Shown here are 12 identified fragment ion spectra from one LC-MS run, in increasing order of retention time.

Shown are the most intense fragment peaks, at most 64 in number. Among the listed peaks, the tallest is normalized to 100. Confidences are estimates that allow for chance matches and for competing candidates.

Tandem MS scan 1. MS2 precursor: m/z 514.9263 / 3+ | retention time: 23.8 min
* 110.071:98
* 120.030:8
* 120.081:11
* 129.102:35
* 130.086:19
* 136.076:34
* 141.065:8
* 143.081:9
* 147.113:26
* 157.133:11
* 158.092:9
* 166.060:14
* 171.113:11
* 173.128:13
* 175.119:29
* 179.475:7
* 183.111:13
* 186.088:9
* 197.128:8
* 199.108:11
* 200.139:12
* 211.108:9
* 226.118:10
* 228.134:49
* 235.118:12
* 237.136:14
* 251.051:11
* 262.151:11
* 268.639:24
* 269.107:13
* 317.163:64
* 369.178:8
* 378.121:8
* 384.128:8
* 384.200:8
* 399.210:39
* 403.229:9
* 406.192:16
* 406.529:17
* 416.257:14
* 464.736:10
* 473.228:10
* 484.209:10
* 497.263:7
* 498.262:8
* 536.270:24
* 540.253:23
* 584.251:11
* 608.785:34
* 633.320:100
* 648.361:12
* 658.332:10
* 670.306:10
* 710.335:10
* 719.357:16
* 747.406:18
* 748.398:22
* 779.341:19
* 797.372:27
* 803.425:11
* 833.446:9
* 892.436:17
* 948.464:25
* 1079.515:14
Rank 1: LNVHMDSIPHHRS
How sure: high, 99%
Theoretical neutral mass: 1541.7521 Da
Intensity explained: 59%
Precursor neutral mass: 1541.757 Da
Residues the ladder does not order: L1-N2
Fragment annotation:
110.071 Imm-H
200.139 a(2)
211.108 b(2)-NH3
228.134 b(2)
235.118 internal PH
237.136 internal VH
262.151 y(2)
268.639 y(4)++
269.107 internal HM
317.163 y(5)++
399.210 y(3)
406.192 y(10)+++
406.529 y(10)+++ iso1
536.270 y(4)
540.253 y(9)++
608.785 y(10)++
633.320 y(5)
658.332 y(11)++
710.335 b(6)
719.357 b(12)++
779.341 b(7)-H2O
797.372 b(7)
833.446 y(7)
892.436 b(8)-H2O
948.464 y(8)
1079.515 y(9)

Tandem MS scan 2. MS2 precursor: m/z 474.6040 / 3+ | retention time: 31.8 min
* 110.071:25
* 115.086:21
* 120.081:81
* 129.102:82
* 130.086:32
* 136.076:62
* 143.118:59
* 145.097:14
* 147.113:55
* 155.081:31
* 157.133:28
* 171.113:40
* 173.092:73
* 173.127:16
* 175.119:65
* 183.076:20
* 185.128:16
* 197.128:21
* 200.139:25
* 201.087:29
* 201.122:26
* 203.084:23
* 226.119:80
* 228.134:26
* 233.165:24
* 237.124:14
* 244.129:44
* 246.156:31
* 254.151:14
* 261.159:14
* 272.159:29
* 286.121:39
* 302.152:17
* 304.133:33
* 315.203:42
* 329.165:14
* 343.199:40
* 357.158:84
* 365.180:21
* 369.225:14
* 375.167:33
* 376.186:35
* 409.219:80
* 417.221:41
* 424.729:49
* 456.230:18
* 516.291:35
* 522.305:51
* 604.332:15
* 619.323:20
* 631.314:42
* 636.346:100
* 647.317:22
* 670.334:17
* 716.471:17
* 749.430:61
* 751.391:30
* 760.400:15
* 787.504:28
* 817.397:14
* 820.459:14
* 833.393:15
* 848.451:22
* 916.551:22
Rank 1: VAATYEAGALSLKK
How sure: fairly high, 90%
Theoretical neutral mass: 1420.7926 Da
Intensity explained: 22%
Precursor neutral mass: 1420.790 Da
Residues the ladder does not order: V1-A2, A3-T4, G8-K13
Fragment annotation:
129.102 y(1)-H2O
130.086 y(1)-NH3
136.076 Imm-Y
143.118 a(2)
147.113 y(1)
171.113 b(2)
315.203 a(4)
343.199 b(4)
716.471 y(7)
787.504 y(8)
916.551 y(9)

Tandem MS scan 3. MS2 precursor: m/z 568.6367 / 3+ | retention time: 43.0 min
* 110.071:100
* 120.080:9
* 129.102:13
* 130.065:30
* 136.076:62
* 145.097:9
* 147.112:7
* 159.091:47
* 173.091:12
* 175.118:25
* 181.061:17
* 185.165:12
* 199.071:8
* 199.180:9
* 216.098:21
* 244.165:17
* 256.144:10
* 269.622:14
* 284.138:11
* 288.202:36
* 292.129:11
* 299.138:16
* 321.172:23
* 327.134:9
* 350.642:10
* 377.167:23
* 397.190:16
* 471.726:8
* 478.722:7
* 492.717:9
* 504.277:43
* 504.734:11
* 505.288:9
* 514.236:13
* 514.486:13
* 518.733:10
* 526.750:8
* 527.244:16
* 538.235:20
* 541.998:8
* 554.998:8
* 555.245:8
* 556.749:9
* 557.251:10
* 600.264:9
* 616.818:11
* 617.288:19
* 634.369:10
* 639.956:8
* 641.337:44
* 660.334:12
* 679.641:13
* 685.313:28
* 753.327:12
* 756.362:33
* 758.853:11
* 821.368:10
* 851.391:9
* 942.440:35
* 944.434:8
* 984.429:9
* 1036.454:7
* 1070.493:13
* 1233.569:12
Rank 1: TALVSPGKVDLMTSER
How sure: fairly high, 90%
Theoretical neutral mass: 1702.8924 Da
Intensity explained: 7%
Source protein: G protein-regulated inducer of neurite outgrowth 1 (Gprin1, Q3UNH4)
Position in protein: 515-530
Precursor neutral mass: 1702.888 Da
Residues the ladder does not order: T1-A2, L3-V4, P6-V9, D10-E15
Fragment annotation:
145.097 a(2)
173.091 b(2)
175.118 y(1)
616.818 y(11)++
660.334 y(12)++
851.391 y(7)

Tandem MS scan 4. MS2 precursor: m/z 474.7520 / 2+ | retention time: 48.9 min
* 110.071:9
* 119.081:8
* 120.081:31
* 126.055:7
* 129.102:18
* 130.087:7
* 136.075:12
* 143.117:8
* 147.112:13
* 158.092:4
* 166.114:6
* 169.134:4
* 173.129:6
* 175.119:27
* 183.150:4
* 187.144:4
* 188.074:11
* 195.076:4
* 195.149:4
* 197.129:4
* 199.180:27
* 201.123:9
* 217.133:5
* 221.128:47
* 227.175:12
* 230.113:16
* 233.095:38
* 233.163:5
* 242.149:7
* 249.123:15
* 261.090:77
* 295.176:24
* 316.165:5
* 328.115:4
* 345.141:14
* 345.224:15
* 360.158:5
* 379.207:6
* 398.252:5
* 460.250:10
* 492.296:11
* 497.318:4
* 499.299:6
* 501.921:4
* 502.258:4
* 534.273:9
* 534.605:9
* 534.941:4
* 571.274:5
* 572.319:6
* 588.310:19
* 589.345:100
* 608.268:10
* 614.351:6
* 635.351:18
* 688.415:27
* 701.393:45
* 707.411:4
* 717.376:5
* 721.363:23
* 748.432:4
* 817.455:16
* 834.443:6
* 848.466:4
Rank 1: MEVPFAVR
How sure: high, 99%
Theoretical neutral mass: 947.4899 Da
Intensity explained: 45%
Source protein: Glia-derived nexin (Serpine2, Q07235)
Position in protein: 122-129
Precursor neutral mass: 947.489 Da
Residues the ladder does not order: A6-V7
Fragment annotation:
120.081 Imm-F
158.092 y(1)-NH3
169.134 internal VP-CO
175.119 y(1)
197.129 internal VP
233.095 a(2)
261.090 b(2)
295.176 y(5)++
316.165 internal PFA
345.224 y(3)
360.158 b(3)
492.296 y(4)
572.319 y(5)-NH3
589.345 y(5)
688.415 y(6)
817.455 y(7)

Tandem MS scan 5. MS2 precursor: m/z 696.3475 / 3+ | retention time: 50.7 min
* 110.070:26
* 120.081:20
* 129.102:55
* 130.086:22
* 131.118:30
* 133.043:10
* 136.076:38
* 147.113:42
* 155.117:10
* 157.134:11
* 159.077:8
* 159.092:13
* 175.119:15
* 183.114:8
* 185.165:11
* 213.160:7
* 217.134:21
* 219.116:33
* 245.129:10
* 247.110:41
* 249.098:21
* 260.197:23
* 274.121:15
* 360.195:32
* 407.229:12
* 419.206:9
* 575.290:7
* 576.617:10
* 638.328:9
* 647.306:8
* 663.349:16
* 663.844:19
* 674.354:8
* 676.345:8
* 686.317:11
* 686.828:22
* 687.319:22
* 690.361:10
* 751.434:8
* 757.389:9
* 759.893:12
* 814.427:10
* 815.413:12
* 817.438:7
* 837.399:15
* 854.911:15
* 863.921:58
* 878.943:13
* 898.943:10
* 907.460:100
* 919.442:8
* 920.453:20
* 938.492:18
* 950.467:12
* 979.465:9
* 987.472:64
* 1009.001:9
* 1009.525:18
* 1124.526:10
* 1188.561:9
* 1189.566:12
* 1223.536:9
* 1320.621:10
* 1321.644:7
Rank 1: LC[Carbamidomethyl]GENDRLNYTYSQLLK
How sure: high, 99%
Theoretical neutral mass: 2086.0153 Da
Intensity explained: 35%
Precursor neutral mass: 2086.021 Da
Residues the ladder does not order: N5-T11, Y12-L15
Fragment annotation:
129.102 y(1)-H2O
130.086 y(1)-NH3
133.043 Imm-C(cam)
136.076 Imm-Y
147.113 y(1)
260.197 y(2)
274.121 b(2)
751.434 y(6)
814.427 y(13)++
878.943 y(14)++
898.943 y(15)-NH3++
907.460 y(15)++
987.472 y(16)++

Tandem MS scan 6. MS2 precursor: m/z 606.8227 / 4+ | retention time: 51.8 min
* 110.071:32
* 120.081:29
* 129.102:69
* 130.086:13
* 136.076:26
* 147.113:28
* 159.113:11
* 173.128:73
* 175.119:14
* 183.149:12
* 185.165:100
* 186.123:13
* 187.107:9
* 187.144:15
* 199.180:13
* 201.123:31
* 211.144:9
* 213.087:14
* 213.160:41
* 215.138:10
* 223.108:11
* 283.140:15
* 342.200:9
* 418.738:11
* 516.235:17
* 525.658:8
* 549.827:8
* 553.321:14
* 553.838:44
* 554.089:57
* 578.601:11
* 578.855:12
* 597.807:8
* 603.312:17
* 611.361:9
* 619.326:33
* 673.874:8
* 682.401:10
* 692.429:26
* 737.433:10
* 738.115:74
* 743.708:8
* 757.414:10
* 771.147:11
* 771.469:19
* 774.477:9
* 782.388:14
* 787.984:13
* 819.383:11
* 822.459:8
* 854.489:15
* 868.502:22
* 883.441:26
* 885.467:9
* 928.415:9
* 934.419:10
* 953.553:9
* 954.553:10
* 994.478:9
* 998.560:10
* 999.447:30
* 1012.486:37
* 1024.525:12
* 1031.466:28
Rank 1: RLVGQGATAVLLDVPDSEGEAQAK
How sure: fairly high, 90%
Theoretical neutral mass: 2423.2656 Da
Intensity explained: 23%
Source protein: 3-hydroxyacyl-CoA dehydrogenase type-2 (Hsd17b10, A2AFQ2)
Position in protein: 29-52
Precursor neutral mass: 2423.262 Da
Residues the ladder does not order: R1-G6, T8-A9, L11-V14, S17-E18, G19-A23
Fragment annotation:
129.102 y(1)-H2O
130.086 y(1)-NH3
147.113 y(1)
201.123 y(2)-NH3
418.738 b(9)-H2O++
516.235 y(10)++
603.312 y(6)
611.361 b(6)
682.401 b(7)
737.433 b(15)-NH3++
819.383 y(8)
854.489 b(9)
934.419 y(9)
953.553 b(10)
954.553 b(10) iso1
1031.466 y(10)

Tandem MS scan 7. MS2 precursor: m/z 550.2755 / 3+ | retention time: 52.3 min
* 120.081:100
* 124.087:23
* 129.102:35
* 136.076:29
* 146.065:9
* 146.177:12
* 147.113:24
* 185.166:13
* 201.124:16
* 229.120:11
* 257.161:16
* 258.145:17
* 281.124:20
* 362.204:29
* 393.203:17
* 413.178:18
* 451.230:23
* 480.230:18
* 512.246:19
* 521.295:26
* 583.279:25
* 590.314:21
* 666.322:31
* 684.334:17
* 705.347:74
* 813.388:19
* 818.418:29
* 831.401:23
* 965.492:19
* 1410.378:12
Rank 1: STSHVATFLDDLSQK
How sure: high, 99%
Theoretical neutral mass: 1647.8104 Da
Intensity explained: 71%
Source protein: Neurolysin, mitochondrial (Nln, Q91YP2)
Position in protein: 311-325
Precursor neutral mass: 1647.805 Da
Residues the ladder does not order: S1-H4, D11-L12, S13-Q14
Fragment annotation:
120.081 Imm-F
129.102 y(1)-H2O
147.113 y(1)
201.124 internal LS
257.161 y(2)-H2O
258.145 y(2)-NH3
362.204 y(3)
413.178 b(4)
512.246 b(5)
583.279 b(6)
590.314 y(5)
666.322 b(7)-H2O
684.334 b(7)
705.347 y(6)
813.388 b(8)-H2O
818.418 y(7)
831.401 b(8)
965.492 y(8)

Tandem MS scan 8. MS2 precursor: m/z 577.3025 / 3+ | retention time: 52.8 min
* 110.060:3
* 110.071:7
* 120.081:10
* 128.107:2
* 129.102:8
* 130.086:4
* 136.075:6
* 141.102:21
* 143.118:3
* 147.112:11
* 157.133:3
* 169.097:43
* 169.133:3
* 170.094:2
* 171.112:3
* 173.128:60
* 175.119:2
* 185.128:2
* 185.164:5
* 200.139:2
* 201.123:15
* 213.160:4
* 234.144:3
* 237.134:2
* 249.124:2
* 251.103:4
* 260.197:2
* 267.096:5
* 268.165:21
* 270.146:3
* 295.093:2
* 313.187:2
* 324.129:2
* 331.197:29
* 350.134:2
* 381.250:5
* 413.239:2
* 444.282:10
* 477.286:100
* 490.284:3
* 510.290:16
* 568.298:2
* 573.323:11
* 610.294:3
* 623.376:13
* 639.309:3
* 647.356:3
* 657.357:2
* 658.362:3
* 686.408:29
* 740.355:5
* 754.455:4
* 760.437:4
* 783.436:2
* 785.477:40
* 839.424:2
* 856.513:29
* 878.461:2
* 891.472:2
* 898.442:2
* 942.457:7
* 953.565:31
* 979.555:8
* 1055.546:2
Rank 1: AHDIPILMVTSGGYQK
How sure: fairly high, 90%
Theoretical neutral mass: 1728.8869 Da
Intensity explained: 9%
Source protein: Histone deacetylase 11 (Hdac11, Q91WA3)
Position in protein: 291-306
Precursor neutral mass: 1728.886 Da
Residues the ladder does not order: A1-D3, I4-I6, S11-Q15
Fragment annotation:
110.071 Imm-H
129.102 y(1)-H2O
130.086 y(1)-NH3
136.075 Imm-Y
147.112 y(1)
324.129 b(3)
639.309 y(6)
647.356 b(6)
740.355 y(7)
760.437 b(7)
839.424 y(8)
891.472 b(8)
Likely also present: SIPAVLEIPSK (2+, m/z 577.34): b(2) 201.123, y(2) 234.144, y(3) 331.197, y(4) 444.282, y(5) 573.323, y(6) 686.408, y(7) 785.477, y(8) 856.513, y(9) 953.565

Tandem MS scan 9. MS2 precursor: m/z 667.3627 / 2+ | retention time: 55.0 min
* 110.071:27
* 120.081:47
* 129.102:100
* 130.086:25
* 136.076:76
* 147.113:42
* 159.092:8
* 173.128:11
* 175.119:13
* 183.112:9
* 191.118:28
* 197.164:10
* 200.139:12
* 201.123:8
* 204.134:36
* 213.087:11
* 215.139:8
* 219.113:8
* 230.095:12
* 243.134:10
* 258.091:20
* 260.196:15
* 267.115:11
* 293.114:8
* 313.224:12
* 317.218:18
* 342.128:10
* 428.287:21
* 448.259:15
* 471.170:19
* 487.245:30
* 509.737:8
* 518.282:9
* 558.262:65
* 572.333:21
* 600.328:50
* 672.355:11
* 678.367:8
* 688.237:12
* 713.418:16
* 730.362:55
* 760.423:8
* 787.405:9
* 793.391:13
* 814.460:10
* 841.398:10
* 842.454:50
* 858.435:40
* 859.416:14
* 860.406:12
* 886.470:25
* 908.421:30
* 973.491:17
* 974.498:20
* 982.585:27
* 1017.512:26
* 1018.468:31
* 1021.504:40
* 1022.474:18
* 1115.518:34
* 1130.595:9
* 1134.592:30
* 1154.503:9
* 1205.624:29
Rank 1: KAILDDMVMLGK
How sure: high, 99%
Theoretical neutral mass: 1332.7145 Da
Intensity explained: 34%
Source protein: Long-chain-fatty-acid--CoA ligase 6 (Acsl6, Q91WC3)
Position in protein: 632-643
Precursor neutral mass: 1332.711 Da
Residues the ladder does not order: none
Fragment annotation:
129.102 y(1)-H2O
130.086 y(1)-NH3
147.113 y(1)
183.112 b(2)-NH3
200.139 b(2)
204.134 y(2)
313.224 b(3)
317.218 y(3)
448.259 y(4)
678.367 y(6)
787.405 b(7)
793.391 y(7)
886.470 b(8)
908.421 y(8)
1017.512 b(9)
1021.504 y(9)
1130.595 b(10)
1134.592 y(10)
1205.624 y(11)
Likely also present: AFPC[Carbamidomethyl]WDEPAIK (2+, m/z 667.32): b(2) 219.113, y(2) 260.196, y(4) 428.287, y(6) 672.355, y(7) 858.435, y(8) 1018.468, y(9) 1115.518

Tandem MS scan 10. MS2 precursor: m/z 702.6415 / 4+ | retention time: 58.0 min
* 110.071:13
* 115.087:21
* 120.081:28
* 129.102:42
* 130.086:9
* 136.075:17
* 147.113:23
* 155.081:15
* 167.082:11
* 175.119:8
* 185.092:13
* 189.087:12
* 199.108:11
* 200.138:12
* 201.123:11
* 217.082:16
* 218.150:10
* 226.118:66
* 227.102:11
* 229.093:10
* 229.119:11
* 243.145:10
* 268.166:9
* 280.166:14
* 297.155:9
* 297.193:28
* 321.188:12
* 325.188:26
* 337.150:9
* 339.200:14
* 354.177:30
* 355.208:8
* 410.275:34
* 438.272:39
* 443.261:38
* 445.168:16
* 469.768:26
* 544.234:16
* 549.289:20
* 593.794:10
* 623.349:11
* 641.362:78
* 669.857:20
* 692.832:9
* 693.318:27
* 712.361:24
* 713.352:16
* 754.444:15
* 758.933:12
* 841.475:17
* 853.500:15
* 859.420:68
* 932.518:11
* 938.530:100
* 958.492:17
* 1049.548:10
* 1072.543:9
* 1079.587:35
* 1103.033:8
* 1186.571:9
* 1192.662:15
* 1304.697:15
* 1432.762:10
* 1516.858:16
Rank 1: GPAVLPEPLKPQAAFPQQPSLPTPAQK
How sure: fairly high, 85%
Theoretical neutral mass: 2806.5382 Da
Intensity explained: 58%
Source protein: Synaptojanin-1 (Synj1, Q8CHC4)
Position in protein: 1230-1256
Precursor neutral mass: 2806.537 Da
Residues the ladder does not order: G1-P2, P6-F15, P16-Q18, P22-T23, P24-Q26
Fragment annotation:
120.081 Imm-F
129.102 y(1)-H2O
130.086 y(1)-NH3
147.113 y(1)
155.081 b(2)
167.082 internal PS-H2O
185.092 internal PS
199.108 internal PT
201.123 internal SL
226.118 b(3)
227.102 internal PE
268.166 internal PAV
297.155 internal PQA
297.193 a(4)
321.188 y(6)++
325.188 b(4)
354.177 internal PQQ
410.275 a(5)
438.272 b(5)
443.261 y(4)
469.768 y(9)++
623.349 y(6)-H2O
641.362 y(6)
754.444 y(7)
758.933 b(15)++
841.475 y(8)
938.530 y(9)
1049.548 y(10)-NH3
1516.858 b(15)

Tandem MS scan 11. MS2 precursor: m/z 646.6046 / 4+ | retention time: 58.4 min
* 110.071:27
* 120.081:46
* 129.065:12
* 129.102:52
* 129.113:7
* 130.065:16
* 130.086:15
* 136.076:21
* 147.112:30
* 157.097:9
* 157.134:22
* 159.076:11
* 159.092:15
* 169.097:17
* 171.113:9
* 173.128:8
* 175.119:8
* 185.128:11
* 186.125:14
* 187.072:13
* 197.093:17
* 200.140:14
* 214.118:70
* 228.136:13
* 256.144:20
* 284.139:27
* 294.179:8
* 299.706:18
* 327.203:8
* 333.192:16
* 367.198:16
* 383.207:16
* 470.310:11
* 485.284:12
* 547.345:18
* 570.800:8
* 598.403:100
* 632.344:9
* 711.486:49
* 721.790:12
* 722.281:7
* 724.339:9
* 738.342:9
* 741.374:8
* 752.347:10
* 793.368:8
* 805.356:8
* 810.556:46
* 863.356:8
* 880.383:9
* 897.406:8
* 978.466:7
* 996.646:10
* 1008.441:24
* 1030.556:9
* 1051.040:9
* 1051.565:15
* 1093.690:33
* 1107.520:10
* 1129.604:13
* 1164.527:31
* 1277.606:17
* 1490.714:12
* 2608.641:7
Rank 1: VNLGVGAYRTDESQPWVLPVVRK
How sure: fairly high, 90%
Theoretical neutral mass: 2582.3969 Da
Intensity explained: 58%
Source protein: Aspartate aminotransferase, cytoplasmic (Got1, P05201)
Position in protein: 34-56
Precursor neutral mass: 2582.389 Da
Residues the ladder does not order: V1-N2, G4-Q14, P19-R22
Fragment annotation:
129.065 internal GA
129.102 y(1)-H2O
129.113 Imm-R
130.086 y(1)-NH3
136.076 Imm-Y
147.112 y(1)
157.097 internal GV
159.092 Imm-W
171.113 internal LG
186.125 a(2)
197.093 b(2)-NH3
200.140 y(5)+++
214.118 b(2)
228.136 internal NL
256.144 internal PW-CO
284.139 internal PW
299.706 y(5)++
327.203 b(3)
367.198 b(4)-NH3
383.207 internal PWV
547.345 y(9)++
598.403 y(5)
711.486 y(6)
810.556 y(7)
996.646 y(8)
1093.690 y(9)
1490.714 b(14)

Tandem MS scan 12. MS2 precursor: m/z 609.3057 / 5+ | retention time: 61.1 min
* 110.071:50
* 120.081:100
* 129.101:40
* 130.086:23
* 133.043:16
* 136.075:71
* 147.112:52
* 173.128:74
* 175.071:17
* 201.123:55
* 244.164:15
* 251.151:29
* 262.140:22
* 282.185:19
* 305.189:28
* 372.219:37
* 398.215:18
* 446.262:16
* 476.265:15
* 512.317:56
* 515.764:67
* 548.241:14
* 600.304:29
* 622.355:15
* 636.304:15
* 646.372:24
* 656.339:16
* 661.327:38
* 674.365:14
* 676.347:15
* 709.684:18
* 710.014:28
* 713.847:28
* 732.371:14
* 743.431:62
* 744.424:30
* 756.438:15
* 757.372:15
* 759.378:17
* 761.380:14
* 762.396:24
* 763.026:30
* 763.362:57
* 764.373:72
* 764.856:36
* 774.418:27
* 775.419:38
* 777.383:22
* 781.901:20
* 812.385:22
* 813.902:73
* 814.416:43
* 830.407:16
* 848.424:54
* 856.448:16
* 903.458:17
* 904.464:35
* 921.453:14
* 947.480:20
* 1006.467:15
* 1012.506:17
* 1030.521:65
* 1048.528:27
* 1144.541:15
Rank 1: LRLEPFC[Carbamidomethyl]TQRPYTVHQMFYEALDK
How sure: fairly high, 90%
Theoretical neutral mass: 3041.4892 Da
Intensity explained: 33%
Source protein: Long-chain-fatty-acid--CoA ligase ACSBG1 (Acsbg1, Q99PU5)
Position in protein: 89-112
Precursor neutral mass: 3041.492 Da
Residues the ladder does not order: L1-E4, T8-H15, M17-E20, A21-L22
Fragment annotation:
110.071 Imm-H
120.081 Imm-F
129.101 y(1)-H2O
130.086 y(1)-NH3
133.043 Imm-C(cam)
136.075 Imm-Y
147.112 y(1)
262.140 y(2)
305.189 b(5)++
446.262 y(4)
512.317 b(4)
676.347 b(16)+++
709.684 y(17)+++
710.014 y(17)+++ iso1
756.438 b(6)
761.380 precursor++++
763.026 y(18)+++
763.362 y(18)+++ iso1
1144.541 y(9)
Likely also present: RFDEILEASDGIMVAR (3+, m/z 607.98): y(4) 476.265, y(6) 646.372, b(5) 661.327, b(6) 774.418, y(8) 848.424, b(7) 903.458

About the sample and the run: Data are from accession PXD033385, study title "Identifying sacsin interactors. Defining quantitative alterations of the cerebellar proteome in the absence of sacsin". The study covers Homo sapiens and Mus musculus. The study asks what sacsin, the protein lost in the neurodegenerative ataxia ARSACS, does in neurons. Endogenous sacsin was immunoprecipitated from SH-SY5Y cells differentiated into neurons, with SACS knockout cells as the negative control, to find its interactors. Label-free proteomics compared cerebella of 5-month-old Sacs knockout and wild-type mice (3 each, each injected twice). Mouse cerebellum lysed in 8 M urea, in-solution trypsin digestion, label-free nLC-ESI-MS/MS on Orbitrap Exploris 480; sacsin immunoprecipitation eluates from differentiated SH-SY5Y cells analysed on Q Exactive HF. Digestion of the proteins employed trypsin. Dissociation method: HCD.